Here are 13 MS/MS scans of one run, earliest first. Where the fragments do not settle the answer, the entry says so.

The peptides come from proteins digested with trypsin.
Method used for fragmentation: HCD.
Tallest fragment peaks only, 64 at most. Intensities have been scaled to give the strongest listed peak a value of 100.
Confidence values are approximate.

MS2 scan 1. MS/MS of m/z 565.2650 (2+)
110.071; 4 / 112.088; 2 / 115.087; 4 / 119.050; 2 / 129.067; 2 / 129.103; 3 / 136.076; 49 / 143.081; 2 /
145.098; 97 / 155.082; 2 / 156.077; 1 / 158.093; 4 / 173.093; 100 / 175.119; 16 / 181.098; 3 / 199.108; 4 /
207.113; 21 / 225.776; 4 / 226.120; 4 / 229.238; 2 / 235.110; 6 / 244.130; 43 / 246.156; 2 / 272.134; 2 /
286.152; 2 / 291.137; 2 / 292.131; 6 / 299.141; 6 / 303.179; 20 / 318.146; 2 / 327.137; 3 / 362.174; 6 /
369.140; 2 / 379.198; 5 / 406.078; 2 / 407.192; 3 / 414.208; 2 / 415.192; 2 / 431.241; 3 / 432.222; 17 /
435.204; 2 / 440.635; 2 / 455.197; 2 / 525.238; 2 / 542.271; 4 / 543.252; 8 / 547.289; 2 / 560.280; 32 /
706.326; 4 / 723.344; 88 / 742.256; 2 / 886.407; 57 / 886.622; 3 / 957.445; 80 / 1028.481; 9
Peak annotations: 112.09 Imm-R-NH3, 115.09 AA-CO internal, 129.07 GA internal, 136.08 Imm-Y, 143.08 AA internal, 145.10 a(2), 155.08 b(2)-H2O, 158.09 y(1)-NH3, 173.09 b(2), 175.12 y(1), 207.11 AY-CO internal, 226.12 b(3)-H2O, 235.11 AY internal, 244.13 b(3), 246.16 y(2), 272.13 y(5)-NH3^2, 286.15 y(3)-NH3, 292.13 YQ internal, 299.14 YY-CO internal, 303.18 y(3), 327.14 YY internal, 362.17 y(6)^2, 379.20 a(4), 407.19 b(4), 414.21 y(4)-H2O, 415.19 y(4)-NH3, 432.22 y(4), 455.20 YYQ internal, 543.25 y(5)-NH3, 560.28 y(5), 723.34 y(6), 886.41 y(7), 957.45 y(8), 1028.48 y(9)
Candidate peptides:
1) TAAYYQQ(deam)GAR: 0.98
PTMs: deamidation on Q7; Chemical formula: C49H72N14O17; Bonds covered: 9 of 9

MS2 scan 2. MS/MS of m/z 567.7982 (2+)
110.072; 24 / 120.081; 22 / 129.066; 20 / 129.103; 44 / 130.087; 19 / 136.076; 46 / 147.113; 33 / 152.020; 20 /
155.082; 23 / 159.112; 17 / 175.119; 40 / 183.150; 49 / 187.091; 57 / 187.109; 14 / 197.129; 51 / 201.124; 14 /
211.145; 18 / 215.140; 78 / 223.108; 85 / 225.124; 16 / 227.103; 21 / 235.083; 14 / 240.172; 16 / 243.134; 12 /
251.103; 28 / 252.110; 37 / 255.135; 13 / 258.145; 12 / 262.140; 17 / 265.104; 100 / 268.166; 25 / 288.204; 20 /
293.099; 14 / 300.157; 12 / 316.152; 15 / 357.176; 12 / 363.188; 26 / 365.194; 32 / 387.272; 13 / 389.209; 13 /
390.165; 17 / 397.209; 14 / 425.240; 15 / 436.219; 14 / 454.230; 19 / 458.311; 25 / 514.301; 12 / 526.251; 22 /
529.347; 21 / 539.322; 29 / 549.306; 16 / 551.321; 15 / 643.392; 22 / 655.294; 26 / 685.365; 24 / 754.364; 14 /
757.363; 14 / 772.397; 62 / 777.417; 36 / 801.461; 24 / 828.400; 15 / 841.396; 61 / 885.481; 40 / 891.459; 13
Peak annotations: 129.10 y(1)-H2O, 130.09 y(1)-NH3, 136.08 Imm-Y, 147.11 y(1), 215.14 a(2), 225.12 b(2)-H2O, 243.13 b(2), 258.15 y(2)-NH3, 357.18 b(3), 389.21 y(6)^2, 390.17 PEY internal, 436.22 b(4)-H2O, 454.23 b(4), 551.32 y(4), 777.42 y(6), 891.46 y(7)
Candidate peptides:
1) EINPEYLQK with an M+1 precursor: 0.98
PTMs: none; Chemical formula: C51H80N12O17; Bonds covered: 5 of 8

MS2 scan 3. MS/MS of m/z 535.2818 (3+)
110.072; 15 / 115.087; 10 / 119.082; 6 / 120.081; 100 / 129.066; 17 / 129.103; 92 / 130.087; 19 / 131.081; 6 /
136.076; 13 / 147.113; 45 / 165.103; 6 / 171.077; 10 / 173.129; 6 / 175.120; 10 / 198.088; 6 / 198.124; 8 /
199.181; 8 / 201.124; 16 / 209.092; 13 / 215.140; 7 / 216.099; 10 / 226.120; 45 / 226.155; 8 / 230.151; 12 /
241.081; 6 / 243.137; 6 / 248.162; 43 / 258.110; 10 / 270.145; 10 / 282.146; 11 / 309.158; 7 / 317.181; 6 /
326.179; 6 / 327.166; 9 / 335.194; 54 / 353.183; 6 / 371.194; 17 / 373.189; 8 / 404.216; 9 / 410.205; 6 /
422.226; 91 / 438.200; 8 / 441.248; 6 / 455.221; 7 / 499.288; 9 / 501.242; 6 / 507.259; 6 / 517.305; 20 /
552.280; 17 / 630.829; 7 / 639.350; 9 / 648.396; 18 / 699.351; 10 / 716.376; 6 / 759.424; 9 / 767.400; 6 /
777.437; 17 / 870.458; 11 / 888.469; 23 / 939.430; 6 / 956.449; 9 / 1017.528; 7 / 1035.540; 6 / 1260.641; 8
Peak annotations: 120.08 Imm-F, 129.10 y(1)-H2O, 130.09 y(1)-NH3, 147.11 y(1), 173.13 IS-CO internal, 198.09 b(2)-H2O, 198.12 PQ-CO internal, 201.12 IS internal, 216.10 b(2), 226.12 PQ internal, 226.16 KP internal, 230.15 y(2)-H2O, 241.08 Q(-nh3)E internal, 248.16 y(2), 317.18 y(3)-H2O, 327.17 b(3)-NH3, 335.19 y(3), 373.19 PQF internal, 404.22 y(4)-H2O, 422.23 y(4), 441.25 b(4), 517.31 y(5)-H2O, 552.28 b(5)-NH3, 630.83 y(11)^2, 648.40 y(6), 699.35 b(6)-NH3, 716.38 b(6), 759.42 y(7)-H2O, 777.44 y(7), 870.46 y(8)-H2O, 888.47 y(8), 939.43 b(8)-NH3, 956.45 b(8), 1017.53 y(9)-H2O, 1035.54 y(9), 1260.64 y(11)
Candidate peptides:
1) TNKPQFQ(-nh3)EIISSTK: 0.70
2) none of these: 0.30

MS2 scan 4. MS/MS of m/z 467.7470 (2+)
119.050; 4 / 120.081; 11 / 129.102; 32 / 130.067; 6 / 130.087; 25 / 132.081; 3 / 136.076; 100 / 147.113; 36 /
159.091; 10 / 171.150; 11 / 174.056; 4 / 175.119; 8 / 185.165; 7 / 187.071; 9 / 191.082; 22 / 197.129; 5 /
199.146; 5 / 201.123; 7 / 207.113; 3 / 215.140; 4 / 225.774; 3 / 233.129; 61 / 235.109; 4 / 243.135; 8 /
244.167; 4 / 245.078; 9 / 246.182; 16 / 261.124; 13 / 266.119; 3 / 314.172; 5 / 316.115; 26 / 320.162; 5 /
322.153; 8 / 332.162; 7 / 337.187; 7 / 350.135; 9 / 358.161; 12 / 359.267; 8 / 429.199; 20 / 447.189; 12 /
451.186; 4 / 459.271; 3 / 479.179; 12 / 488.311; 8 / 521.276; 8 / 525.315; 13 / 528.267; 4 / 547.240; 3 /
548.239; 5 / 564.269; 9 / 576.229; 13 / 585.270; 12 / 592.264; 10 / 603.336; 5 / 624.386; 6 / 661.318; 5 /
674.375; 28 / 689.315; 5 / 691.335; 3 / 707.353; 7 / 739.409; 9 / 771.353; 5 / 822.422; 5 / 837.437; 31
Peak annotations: 129.10 y(1)-H2O, 130.09 y(1)-NH3, 136.08 Imm-Y, 147.11 y(1), 187.07 AD internal, 207.11 YA-CO internal, 215.14 EL-CO internal, 233.13 a(2), 235.11 YA internal, 243.14 EL internal, 245.08 DE internal, 246.18 y(2), 261.12 b(2), 316.12 ADE internal, 332.16 b(3), 350.14 YAD internal, 358.16 DEL internal, 359.27 y(3), 429.20 ADEL internal, 447.19 b(4), 479.18 YADE internal, 488.31 y(4), 548.24 a(5), 576.23 b(5), 603.34 y(5), 661.32 a(6), 674.38 y(6), 689.32 b(6), 837.44 y(7)
Candidate peptides:
1) PYADELVK: 0.99
PTMs: none; Chemical formula: C43H67N9O14; Bonds covered: 7 of 7; Cleavage: one end was not made by the enzyme

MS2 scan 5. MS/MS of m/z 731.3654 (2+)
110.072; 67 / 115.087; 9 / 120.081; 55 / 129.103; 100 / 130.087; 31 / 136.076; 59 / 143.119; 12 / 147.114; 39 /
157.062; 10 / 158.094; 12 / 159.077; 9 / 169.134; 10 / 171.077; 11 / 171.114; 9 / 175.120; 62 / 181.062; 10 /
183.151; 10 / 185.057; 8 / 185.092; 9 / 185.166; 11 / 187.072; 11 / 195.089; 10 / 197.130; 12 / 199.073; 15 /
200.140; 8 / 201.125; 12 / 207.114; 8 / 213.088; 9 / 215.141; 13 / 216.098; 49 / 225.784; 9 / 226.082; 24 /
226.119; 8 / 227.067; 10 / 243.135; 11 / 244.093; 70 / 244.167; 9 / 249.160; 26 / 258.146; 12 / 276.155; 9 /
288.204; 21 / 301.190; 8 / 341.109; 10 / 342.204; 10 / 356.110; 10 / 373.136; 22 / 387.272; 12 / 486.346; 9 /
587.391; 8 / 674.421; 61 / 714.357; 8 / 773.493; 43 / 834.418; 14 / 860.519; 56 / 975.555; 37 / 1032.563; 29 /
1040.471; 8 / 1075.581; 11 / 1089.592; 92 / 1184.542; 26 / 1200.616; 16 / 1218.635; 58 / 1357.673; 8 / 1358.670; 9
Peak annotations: 158.09 y(1)-NH3, 159.08 EG-CO internal, 175.12 y(1), 187.07 EG internal, 201.13 TV internal, 216.10 a(2), 226.08 b(2)-H2O, 227.07 b(2)-NH3, 244.09 b(2), 288.20 y(2), 356.11 b(3)-NH3, 373.14 b(3), 387.27 y(3), 486.35 y(4), 587.39 y(5), 674.42 y(6), 773.49 y(7), 860.52 y(8), 975.56 y(9), 1032.56 y(10), 1089.59 y(11), 1200.62 y(12)-H2O, 1218.64 y(12)
Candidate peptides:
1) NEEGGN(deam)SVSTVVLR: 0.99
PTMs: deamidation on N6; Chemical formula: C59H100N18O25; Bonds covered: 12 of 13

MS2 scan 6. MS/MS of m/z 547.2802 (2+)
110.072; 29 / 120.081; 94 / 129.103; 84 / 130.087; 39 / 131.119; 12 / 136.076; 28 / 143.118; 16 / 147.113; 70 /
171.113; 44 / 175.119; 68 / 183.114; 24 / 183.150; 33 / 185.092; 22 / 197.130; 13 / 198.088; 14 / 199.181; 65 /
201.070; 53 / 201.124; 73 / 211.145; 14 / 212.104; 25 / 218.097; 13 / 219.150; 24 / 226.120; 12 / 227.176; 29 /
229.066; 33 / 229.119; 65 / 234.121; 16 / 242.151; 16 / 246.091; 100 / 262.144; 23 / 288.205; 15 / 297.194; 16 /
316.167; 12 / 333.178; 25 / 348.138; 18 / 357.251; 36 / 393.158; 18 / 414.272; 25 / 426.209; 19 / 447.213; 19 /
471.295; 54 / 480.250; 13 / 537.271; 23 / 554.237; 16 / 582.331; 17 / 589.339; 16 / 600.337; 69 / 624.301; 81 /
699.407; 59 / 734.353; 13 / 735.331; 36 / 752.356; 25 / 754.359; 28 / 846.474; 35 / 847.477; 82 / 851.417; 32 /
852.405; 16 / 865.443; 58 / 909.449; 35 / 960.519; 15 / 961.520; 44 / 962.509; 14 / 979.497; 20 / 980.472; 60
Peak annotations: 120.08 Imm-F, 129.10 y(1)-H2O, 130.09 y(1)-NH3, 147.11 y(1), 212.10 GGP internal, 218.10 a(2), 229.07 b(2)-NH3, 246.09 b(2), 357.25 y(3), 393.16 b(3), 414.27 y(4), 471.30 y(5), 582.33 y(6)-H2O, 600.34 y(6), 699.41 y(7), 846.47 y(8), 847.48 y(8)+i, 960.52 y(9), 961.52 y(9)+i
Candidate peptides:
1) MNFVEGGPIK with an M+2 precursor: 0.90
PTMs: none; Chemical formula: C49H78N12O14S; Bonds covered: 8 of 9

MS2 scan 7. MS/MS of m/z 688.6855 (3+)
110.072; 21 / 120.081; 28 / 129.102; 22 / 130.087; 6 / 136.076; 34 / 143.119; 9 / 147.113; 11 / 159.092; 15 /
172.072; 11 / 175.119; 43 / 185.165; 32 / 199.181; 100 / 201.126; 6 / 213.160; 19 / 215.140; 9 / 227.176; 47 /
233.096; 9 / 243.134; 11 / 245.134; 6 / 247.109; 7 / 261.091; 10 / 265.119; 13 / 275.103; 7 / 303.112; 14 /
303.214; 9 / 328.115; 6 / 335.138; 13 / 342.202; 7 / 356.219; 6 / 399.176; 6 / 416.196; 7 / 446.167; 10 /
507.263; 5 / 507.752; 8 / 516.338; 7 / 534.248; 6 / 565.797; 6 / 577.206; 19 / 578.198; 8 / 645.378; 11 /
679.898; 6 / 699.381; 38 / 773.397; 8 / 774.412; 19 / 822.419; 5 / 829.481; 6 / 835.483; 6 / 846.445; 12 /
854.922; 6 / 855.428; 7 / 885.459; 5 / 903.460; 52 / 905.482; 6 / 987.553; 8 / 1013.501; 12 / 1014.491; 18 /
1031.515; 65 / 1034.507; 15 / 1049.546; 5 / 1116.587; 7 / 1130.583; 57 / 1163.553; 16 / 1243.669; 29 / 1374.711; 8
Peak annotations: 136.08 Imm-Y, 172.07 GN internal, 175.12 y(1), 185.17 LV-CO internal, 199.18 a(2), 213.16 LV internal, 215.14 LE-CO internal, 227.18 b(2), 243.13 LE internal, 245.13 ML internal, 303.11 GNM internal, 303.21 y(2), 335.14 YGN internal, 356.22 b(3), 416.20 GNML internal, 507.75 y(8)-NH3^2, 565.80 y(9)^2, 773.40 y(13)^2, 774.41 y(6), 854.92 y(14)^2, 855.43 y(14)^2+i, 903.46 y(7), 1013.50 y(8)-H2O, 1014.49 y(8)-NH3, 1031.52 y(8), 1130.58 y(9), 1243.67 y(10), 1374.71 y(11)
Candidate peptides:
1) LLEYGNMLVQEQ(deam)ENVKR: 0.85
2) LLEYGNMLVQEQEN(deam)VKR: 0.15
The peaks do not settle the modification site.
PTMs: deamidation on Q12; Chemical formula: C89H146N24O30S; Bonds covered: 11 of 16

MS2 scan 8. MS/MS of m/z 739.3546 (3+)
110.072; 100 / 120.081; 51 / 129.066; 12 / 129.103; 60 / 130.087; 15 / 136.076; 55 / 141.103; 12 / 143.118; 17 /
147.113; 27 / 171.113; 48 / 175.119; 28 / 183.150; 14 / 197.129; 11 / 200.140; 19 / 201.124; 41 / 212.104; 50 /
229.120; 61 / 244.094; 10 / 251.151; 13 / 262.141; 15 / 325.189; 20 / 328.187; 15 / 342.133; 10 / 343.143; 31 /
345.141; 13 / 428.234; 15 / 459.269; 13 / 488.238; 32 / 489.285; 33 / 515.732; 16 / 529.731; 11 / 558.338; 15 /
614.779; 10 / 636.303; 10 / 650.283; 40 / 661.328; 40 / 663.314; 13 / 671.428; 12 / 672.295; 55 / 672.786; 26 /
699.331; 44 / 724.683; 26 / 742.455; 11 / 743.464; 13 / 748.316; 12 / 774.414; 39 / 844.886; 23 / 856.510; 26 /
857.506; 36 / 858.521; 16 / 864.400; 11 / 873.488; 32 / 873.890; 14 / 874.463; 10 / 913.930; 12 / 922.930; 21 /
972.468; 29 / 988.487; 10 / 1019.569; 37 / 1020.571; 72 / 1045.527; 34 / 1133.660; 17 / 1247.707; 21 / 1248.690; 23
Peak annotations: 110.07 Imm-H, 175.12 y(1), 201.12 a(2), 229.12 b(2), 328.19 b(3), 428.23 y(8)-H2O^2, 489.29 y(4), 529.73 b(9)^2, 614.78 b(11)^2, 661.33 y(6), 672.30 b(12)^2, 774.41 y(7), 844.89 y(15)^2, 864.40 b(16)^2, 873.49 y(8), 1045.53 y(10)
Candidate peptides:
1) VEVVTPEEHLGDVIGDLNSR and a calcium ion in place of two protons (+37.947 Da), position not fixed by the fragments: 0.90

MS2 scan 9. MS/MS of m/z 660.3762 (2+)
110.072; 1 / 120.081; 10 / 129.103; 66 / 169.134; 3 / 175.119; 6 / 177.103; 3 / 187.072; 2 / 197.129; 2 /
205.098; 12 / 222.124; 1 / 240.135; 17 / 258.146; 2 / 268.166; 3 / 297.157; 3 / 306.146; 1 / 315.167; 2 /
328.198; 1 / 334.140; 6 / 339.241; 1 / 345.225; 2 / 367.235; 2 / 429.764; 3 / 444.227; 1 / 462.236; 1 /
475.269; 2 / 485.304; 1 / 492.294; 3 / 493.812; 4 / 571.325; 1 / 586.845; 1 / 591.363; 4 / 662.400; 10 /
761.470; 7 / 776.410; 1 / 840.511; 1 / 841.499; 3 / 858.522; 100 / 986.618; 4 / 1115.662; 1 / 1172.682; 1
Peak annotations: 120.08 Imm-F, 169.13 PV-CO internal, 175.12 y(1), 177.10 a(2), 187.07 GE internal, 197.13 PV internal, 205.10 b(2), 240.14 EK-H2O internal, 258.15 EK internal, 268.17 PVA internal, 297.16 GEK-H2O internal, 306.15 a(3), 315.17 GEK internal, 328.20 y(3)-NH3, 334.14 b(3), 345.23 y(3), 367.24 PVAV internal, 429.76 y(8)^2, 444.23 b(4)-H2O, 462.24 b(4), 475.27 y(4)-NH3, 485.30 y(9)-NH3^2, 492.29 y(4), 493.81 y(9)^2, 571.33 PVAVFG internal, 586.85 y(11)^2, 591.36 y(5), 662.40 y(6), 761.47 y(7), 841.50 y(8)-NH3, 858.52 y(8), 986.62 y(9), 1115.66 y(10), 1172.68 y(11)
Candidate peptides:
1) FGEKPVAVFGIR: 0.99
PTMs: none; Chemical formula: C63H98N16O15; Bonds covered: 10 of 11; Cleavage: one end was not made by the enzyme

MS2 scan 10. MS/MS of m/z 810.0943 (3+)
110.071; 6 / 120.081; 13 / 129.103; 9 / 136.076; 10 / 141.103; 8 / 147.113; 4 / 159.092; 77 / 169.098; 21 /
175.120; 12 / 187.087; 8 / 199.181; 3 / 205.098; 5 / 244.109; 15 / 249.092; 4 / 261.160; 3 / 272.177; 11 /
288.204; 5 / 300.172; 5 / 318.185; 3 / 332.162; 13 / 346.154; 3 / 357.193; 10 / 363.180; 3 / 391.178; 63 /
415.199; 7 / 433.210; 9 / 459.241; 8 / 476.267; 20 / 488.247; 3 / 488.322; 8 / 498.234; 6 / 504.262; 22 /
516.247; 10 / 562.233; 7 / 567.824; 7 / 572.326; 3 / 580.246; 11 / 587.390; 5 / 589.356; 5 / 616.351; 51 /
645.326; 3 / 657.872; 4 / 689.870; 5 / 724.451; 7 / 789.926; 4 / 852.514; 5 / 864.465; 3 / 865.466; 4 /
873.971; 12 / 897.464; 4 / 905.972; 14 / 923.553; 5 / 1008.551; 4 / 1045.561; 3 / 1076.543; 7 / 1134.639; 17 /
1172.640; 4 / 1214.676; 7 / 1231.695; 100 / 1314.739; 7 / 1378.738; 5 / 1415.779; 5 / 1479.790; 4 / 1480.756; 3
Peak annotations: 110.07 Imm-H, 120.08 Imm-F, 136.08 Imm-Y, 141.10 PA-CO internal, 159.09 Imm-W, 169.10 PA internal, 175.12 y(1), 187.09 b(2)-H2O, 205.10 b(2), 244.11 GW internal, 249.09 TM(ox) internal, 272.18 WI-CO internal, 288.20 y(2), 300.17 WI internal, 332.16 PAY internal, 357.19 GWI internal, 363.18 a(3), 391.18 b(3), 433.21 PAYT internal, 476.27 a(4), 488.32 y(4), 504.26 b(4), 567.82 y(10)^2, 580.25 PAYTM(ox) internal, 587.39 y(5), 616.35 y(11)^2, 657.87 y(12)-CH4SO^2, 689.87 y(12)^2, 724.45 y(6), 852.51 y(7), 873.97 y(16)-CH4SO^2, 897.46 y(16)-NH3^2, 905.97 y(16)^2, 923.55 y(8), 1134.64 y(10), 1214.68 y(11)-NH3, 1231.70 y(11), 1314.74 y(12)-CH4SO, 1378.74 y(12), 1415.78 y(13)-CH4SO, 1479.79 y(13)
Candidate peptides:
1) FGWIIPAYTM(ox)PPNAQHVTVLR with an M+1 precursor: 0.99
PTMs: oxidation on M10; Chemical formula: C114H171N29O28S; Bonds covered: 15 of 20

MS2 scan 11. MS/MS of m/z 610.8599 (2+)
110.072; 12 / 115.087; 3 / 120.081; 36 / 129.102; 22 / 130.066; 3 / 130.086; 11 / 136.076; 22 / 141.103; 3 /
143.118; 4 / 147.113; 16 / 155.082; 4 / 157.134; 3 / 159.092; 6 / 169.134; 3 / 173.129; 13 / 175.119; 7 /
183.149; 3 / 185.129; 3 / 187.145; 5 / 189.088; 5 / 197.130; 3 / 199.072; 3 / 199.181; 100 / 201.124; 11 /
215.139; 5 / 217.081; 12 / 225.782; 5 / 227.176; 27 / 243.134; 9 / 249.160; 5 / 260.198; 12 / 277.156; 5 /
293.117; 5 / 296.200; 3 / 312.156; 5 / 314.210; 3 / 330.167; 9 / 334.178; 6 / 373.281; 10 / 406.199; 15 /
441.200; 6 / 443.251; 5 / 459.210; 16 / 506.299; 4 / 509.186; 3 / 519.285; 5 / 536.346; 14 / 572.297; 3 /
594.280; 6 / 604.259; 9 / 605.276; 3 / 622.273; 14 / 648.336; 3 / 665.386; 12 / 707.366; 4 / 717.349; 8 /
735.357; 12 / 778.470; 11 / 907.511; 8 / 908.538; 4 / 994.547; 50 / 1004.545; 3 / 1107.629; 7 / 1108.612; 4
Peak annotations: 129.10 y(1)-H2O, 130.09 y(1)-NH3, 136.08 Imm-Y, 147.11 y(1), 173.13 LS-CO internal, 189.09 SE-CO internal, 199.07 SE-H2O internal, 199.18 a(2), 201.12 LS internal, 215.14 EI-CO internal, 217.08 SE internal, 227.18 b(2), 243.13 EI internal, 249.16 YL-CO internal, 260.20 y(2), 277.16 YL internal, 296.20 b(3)-H2O, 312.16 LSE-H2O internal, 314.21 b(3), 330.17 LSE internal, 373.28 y(3), 406.20 IEY internal, 443.25 b(4), 459.21 SEIE internal, 519.29 IEYL internal, 536.35 y(4), 665.39 y(5), 778.47 y(6), 907.51 y(7), 994.55 y(8), 1107.63 y(9)
Candidate peptides:
1) LLSEIEYLLK: 0.99
PTMs: none; Chemical formula: C58H97N11O17; Bonds covered: 9 of 9; Cleavage: one end was not made by the enzyme

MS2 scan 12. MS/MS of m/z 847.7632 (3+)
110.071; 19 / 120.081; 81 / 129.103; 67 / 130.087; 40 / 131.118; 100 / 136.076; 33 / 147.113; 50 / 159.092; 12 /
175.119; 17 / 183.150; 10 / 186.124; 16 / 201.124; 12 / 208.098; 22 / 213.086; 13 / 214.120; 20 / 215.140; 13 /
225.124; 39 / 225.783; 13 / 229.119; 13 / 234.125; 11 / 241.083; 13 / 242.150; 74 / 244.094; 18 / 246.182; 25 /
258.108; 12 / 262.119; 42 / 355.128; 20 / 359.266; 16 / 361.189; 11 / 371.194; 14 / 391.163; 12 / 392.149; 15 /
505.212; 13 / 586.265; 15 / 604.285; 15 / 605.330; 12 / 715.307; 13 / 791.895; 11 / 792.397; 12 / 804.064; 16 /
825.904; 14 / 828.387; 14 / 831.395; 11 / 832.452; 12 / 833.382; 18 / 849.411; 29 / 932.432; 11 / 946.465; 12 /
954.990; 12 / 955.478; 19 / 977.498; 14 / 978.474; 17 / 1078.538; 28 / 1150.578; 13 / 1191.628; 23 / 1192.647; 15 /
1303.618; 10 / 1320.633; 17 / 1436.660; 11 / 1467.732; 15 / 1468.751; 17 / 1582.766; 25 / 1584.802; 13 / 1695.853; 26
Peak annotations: 120.08 Imm-F, 129.10 y(1)-H2O, 130.09 y(1)-NH3, 147.11 y(1), 186.12 NV-CO internal, 201.12 LD-CO internal, 214.12 NV internal, 215.14 LT internal, 225.12 b(2)-NH3, 229.12 LD internal, 234.13 NF-CO internal, 242.15 b(2), 244.09 EN internal, 246.18 y(2), 258.11 QE internal, 262.12 NF internal, 359.27 y(3), 361.19 FNV internal, 371.19 b(3), 391.16 ENF internal, 605.33 y(5), 791.90 y(13)^2, 792.40 y(13)^2+i, 828.39 b(7)-NH3, 831.40 y(7)-H2O, 849.41 y(7), 946.47 y(16)-NH3^2, 954.99 y(16)^2, 977.50 y(8), 1078.54 y(9), 1191.63 y(10), 1467.73 y(12), 1582.77 y(13), 1695.85 y(14)
Candidate peptides:
1) LQENFNVLDFELTKEDMDLVK with an M+1 precursor: 0.95
PTMs: none; Chemical formula: C113H178N26O38S; Bonds covered: 14 of 20

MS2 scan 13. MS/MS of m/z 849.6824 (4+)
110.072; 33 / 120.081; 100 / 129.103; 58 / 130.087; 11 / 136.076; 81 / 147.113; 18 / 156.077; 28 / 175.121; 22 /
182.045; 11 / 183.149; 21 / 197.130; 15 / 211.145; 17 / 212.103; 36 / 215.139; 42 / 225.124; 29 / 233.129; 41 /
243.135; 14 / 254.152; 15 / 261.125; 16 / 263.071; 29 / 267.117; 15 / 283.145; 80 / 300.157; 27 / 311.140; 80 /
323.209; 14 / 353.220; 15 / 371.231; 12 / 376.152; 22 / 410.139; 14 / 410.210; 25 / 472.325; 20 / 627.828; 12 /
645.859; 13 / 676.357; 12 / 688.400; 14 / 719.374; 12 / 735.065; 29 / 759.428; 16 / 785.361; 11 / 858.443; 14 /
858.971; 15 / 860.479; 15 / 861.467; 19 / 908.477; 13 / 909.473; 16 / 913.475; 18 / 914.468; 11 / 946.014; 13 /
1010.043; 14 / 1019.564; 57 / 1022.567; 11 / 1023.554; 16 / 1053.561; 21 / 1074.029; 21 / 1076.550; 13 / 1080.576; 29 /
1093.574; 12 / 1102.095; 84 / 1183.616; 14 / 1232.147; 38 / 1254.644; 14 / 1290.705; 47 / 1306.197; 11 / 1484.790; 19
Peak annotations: 110.07 Imm-H, 120.08 Imm-F, 136.08 Imm-Y, 175.12 y(1), 183.15 PL-CO internal, 211.15 PL internal, 233.13 PY-CO internal, 261.13 PY internal, 263.07 DM(ox) internal, 283.15 a(2), 311.14 b(2), 376.15 LDM(ox) internal, 410.14 DM(ox)F internal, 410.21 b(3), 472.33 y(4), 645.86 y(12)^2, 688.40 y(6), 735.07 y(22)^3, 759.43 y(7), 785.36 b(6), 860.48 y(8), 946.01 y(18)^2, 1010.04 y(20)^2, 1023.55 y(9), 1053.56 y(21)^2, 1080.58 y(10), 1093.57 y(22)-NH3^2, 1102.10 y(22)^2, 1183.62 y(23)^2, 1232.15 y(24)^2, 1290.71 y(12), 1484.79 y(14)
Candidate peptides:
1) FYVLDM(ox)FPYPSGAGLHVGHPLGYTATDILAR with an M+1 precursor: 0.99
PTMs: oxidation on M6; Chemical formula: C159H232N38O43S; Bonds covered: 18 of 30